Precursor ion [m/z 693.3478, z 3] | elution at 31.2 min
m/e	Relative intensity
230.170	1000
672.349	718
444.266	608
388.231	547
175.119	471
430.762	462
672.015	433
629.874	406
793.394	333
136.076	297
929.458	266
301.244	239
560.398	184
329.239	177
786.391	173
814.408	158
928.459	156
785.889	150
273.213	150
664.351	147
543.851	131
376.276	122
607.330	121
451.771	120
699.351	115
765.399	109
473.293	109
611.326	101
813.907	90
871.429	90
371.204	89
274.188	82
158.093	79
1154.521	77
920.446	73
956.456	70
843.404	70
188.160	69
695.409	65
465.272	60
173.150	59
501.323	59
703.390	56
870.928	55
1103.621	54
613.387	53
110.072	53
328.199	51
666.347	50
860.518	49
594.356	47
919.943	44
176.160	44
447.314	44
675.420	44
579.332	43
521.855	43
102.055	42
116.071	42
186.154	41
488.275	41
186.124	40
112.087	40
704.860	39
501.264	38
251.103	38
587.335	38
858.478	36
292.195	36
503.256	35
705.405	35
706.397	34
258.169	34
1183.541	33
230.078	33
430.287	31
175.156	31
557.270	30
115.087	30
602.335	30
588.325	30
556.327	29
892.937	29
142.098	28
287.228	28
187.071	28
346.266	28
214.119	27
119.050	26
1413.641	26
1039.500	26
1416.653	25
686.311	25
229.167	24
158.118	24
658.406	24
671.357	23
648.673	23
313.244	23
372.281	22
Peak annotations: [(175.12, "y1 +R"), (274.19, "y2 +V"), (388.23, "y3 +N"), (503.26, "y4 +N[Deamidated]"), (860.52, "y5 +K[TMT6plex]"), (430.76, "y5 2+"), (488.28, "y6 2+ +D"), (329.24, "b1 +[TMT6plex]-V"), (444.27, "b2 +D"), (607.33, "b3 +Y"), (664.35, "b4 +G"), (793.39, "b5 +E"), (956.46, "b6 +Y"), (158.09, "y1-NH3"), (371.20, "y3-NH3"), (1039.50, "b7-CH4SO"), (1154.52, "b8-CH4SO"), (301.24, "a1"), (579.33, "a3"), (765.40, "a5"), (928.46, "a6"), (672.02, "parent-CH4SO 3+"), (587.34, "internal K[TMT6plex]N[Deamidated]N"), (102.06, "immonium E"), (112.09, "immonium R-NH3"), (136.08, "immonium Y"), (230.17, "cleaved tag"), (672.35, "parent-CH4SO 3+ isotope")]
Call: [TMT6plex]-VDYGEYM[Oxidation]DK[TMT6plex]N[Deamidated]NVR (prob. 99%)
PTMs: a TMT 6/10/11-plex tag on the N-terminus, oxidation on M7, a TMT 6/10/11-plex tag on K9 and deamidation on N10 | Elemental formula: C84[13C]8H142N20[15N]2O30S | Precursor error: +1.1 ppm | Share of listed intensity explained: 59% | Cleavages seen: 12 of 12 | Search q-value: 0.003 | Protein match: Single-stranded DNA-binding protein, mitochondrial (Ssbp1, Q9CYR0) | Position in protein: 114-126 | Protein's organism: Mus musculus | Precursor neutral mass: 2077.022 Da

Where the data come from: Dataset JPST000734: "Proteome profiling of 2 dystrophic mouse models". Species: Mus musculus. Recorded for this sample: strain: C57BL/6 background; material: tibialis anterior muscle; health: mixed: healthy and Duchenne muscular dystrophy models; multiplexed genotypes: wild type, mdx, mdx52 (3 mice each); fraction: IEF fraction 29. Protein digestion was performed with trypsin. How were the spectra acquired? On Q Exactive, using HCD.